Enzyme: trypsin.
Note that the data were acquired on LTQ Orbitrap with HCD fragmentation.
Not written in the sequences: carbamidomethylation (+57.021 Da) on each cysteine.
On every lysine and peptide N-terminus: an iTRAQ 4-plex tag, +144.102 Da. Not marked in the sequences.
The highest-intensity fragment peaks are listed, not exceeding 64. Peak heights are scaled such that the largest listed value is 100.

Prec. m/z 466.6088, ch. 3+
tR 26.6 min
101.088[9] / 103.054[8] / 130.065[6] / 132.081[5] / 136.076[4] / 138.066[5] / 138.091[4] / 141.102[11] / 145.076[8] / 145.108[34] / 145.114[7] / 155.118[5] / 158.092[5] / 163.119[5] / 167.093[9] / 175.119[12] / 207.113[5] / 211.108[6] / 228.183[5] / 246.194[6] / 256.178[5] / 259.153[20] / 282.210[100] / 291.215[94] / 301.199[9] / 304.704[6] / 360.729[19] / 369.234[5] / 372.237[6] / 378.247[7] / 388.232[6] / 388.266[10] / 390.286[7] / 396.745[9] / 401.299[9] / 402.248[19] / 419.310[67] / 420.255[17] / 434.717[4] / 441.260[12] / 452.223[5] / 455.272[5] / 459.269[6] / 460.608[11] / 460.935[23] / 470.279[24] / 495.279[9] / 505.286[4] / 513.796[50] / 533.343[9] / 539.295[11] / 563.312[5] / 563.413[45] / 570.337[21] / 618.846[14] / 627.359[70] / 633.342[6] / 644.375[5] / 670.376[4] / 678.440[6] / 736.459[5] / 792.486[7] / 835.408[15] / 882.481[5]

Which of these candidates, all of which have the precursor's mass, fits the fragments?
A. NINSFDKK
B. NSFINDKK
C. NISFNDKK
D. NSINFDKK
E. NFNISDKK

Option C. Matched b and y fragment ions: 9 for A, 9 for B, 13 for C, 9 for D and 8 for E.

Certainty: 99%
Peak labels: 145.108 -> intact tag | 259.153 -> b1+ | 282.210 -> y2++ | 291.215 -> y1+ | 372.237 -> b2+ | 388.232 -> y4-NH3++ | 396.745 -> y4++ | 441.260 -> b3-H2O+ | 459.269 -> b3+ | 460.608 -> prec-H2O+++ | 460.935 -> prec-NH3+++ | 470.279 -> y5++ | 505.286 -> y6-NH3++ | 513.796 -> y6++ | 563.413 -> y2+ | 570.337 -> y7++ | 678.440 -> y3+ | 792.486 -> y4+ | 835.408 -> b6+